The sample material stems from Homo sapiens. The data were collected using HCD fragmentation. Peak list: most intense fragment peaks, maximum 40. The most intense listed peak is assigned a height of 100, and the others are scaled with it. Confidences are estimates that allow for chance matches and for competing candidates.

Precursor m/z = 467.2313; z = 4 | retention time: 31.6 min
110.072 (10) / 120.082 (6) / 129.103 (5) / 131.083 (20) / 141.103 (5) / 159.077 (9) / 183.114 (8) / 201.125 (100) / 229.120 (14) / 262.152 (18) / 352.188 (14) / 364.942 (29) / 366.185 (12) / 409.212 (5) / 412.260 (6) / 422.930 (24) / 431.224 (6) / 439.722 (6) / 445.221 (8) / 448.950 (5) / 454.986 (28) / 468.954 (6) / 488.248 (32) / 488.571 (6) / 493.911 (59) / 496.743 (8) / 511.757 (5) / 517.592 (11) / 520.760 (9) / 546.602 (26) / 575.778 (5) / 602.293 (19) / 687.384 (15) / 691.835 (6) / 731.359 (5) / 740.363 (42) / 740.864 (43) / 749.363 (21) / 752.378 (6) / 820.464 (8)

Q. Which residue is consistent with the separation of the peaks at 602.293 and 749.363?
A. They sit 147.070 apart, and that matches phenylalanine (F) (residue mass 147.068).

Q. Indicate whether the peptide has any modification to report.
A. Modifications to report: none.

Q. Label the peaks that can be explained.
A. immonium H 110.072, immonium F 120.082, internal-SA-CO 131.083, internal-SA 159.077, a2 201.125, b2 229.120, y2 262.152, y4 488.248, y13^3 493.911, y14^3 517.592, y15^3 546.602, y5 602.293, y12^2 691.835, y13^2 740.363, y13^2 iso1 740.864, y6 749.363

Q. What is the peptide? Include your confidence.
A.
#1 DLSAPGREPGHFNPESR | 99%

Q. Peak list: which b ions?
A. b2.

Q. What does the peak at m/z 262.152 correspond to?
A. m/z 262.152 is assigned as y2, that is, the last 2 residues (SR), charge 1+.

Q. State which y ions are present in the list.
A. y2, y4, y5, y6, y12, y13, y14 and y15.